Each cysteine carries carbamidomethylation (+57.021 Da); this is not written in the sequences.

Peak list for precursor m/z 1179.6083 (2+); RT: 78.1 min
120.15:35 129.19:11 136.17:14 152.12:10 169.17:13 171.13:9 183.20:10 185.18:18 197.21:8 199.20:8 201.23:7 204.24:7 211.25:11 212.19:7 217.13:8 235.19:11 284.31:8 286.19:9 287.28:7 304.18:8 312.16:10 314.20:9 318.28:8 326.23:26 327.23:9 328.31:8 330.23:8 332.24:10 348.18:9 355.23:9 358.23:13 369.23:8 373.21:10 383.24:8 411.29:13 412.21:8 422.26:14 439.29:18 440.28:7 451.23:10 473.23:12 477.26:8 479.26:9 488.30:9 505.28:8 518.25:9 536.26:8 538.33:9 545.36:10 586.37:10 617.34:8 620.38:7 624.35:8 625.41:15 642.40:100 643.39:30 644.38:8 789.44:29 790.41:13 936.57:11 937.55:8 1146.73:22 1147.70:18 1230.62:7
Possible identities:
1. LAFSTDSYVIDPLFFPGGNIGK - 90%
Modified residues: none
Formula: C112H164N24O32
Calculated mass: 2357.1943 Da
Mass error: +3.3 ppm
Matched intensity: 49%
Bonds covered: 9 of 21
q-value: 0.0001
From protein: Carbamoyl dehydratase HypE (hypE, P24193)
Location: 53-74
Stretches of unproven order: L1-A2, S4-D11, P12-L13, G18-I20, G21-K22
Matched peaks: 120.15 is immonium F | 129.19 is y1-H2O | 136.17 is immonium Y | 185.18 is b2 | 204.24 is y2 | 304.18 is a3 | 314.20 is b3-H2O | 332.24 is b3 | 488.30 is y5 | 545.36 is y6 | 617.34 is b6-H2O | 624.35 is y7-H2O | 625.41 is y7-NH3 | 642.40 is y7 | 643.39 is y7 13C | 789.44 is y8 | 790.41 is y8 13C | 936.57 is y9 | 937.55 is y9 13C | 1146.73 is y11 | 1147.70 is y11 13C

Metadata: The sample was prepared from Escherichia coli. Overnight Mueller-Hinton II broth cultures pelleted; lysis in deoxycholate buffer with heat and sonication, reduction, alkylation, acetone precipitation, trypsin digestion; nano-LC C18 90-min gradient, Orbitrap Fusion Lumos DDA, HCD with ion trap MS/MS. Experimental condition: material: cell pellet; medium: Mueller-Hinton II broth; time: overnight culture. Digested with trypsin. MS/MS on Orbitrap Fusion Lumos, fragmentation by HCD. MS2 resolution: low (0.5 m/z tolerance).